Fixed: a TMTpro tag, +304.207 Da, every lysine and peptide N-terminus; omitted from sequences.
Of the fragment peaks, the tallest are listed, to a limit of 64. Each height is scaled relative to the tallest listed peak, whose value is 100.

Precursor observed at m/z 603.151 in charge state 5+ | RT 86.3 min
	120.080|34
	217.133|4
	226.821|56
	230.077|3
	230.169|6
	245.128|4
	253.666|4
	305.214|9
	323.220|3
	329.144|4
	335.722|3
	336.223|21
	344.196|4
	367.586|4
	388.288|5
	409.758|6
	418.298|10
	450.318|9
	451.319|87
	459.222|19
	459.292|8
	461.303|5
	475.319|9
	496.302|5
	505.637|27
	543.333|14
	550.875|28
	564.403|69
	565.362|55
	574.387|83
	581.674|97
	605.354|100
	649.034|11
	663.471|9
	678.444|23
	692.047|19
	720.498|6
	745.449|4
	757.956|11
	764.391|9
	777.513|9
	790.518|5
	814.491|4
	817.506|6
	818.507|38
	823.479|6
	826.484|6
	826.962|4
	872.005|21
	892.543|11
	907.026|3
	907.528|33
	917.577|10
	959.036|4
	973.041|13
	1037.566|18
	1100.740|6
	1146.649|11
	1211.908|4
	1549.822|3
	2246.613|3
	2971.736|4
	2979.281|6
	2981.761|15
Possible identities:
* KIIHPMGEIDAMEFLINK (high)
Modified residues: only the fixed ones
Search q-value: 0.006
Observed mass: 3010.719 Da
Marked peaks: 451.32 = y1, 565.36 = y2, 678.44 = y3, 1100.74 = b4, 550.88 = b4++, 367.59 = b4+++, 757.96 = b8++, 505.64 = b8+++, 814.49 = b9++, 543.33 = b9+++, 872.01 = b10++, 581.67 = b10+++, 907.53 = b11++, 605.35 = b11+++, 973.04 = b12++, 649.03 = b12+++, 1037.57 = b13++, 692.05 = b13+++, 120.08 = imm F, 305.21 = intact tag
Probably co-isolated: IGVPFVDGGVIK/3 at m/z 603.71, with 475.32 = b2, 564.40 = y2, 574.39 = b3, 663.47 = y3, 777.51 = y5, 818.51 = b5, 892.54 = y6, 917.58 = b6, 1146.65 = b9

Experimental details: Digested with trypsin. Data were collected on Orbitrap Fusion Lumos.